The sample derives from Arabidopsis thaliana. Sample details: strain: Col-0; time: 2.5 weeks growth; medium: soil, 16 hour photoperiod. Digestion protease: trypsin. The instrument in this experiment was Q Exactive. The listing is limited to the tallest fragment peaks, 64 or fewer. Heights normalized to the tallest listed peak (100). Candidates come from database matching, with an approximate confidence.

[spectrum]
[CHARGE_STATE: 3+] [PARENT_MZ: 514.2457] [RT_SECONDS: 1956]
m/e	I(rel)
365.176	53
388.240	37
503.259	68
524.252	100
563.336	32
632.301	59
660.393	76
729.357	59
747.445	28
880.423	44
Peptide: YFM[Oxidation]PGLSPEDAAAR
How sure: 60%
Neutral mass: 1539.715 Da
Ions assigned: 503.259 is y5; 632.301 is y6; 729.357 is y7; 365.176 is y7(2+)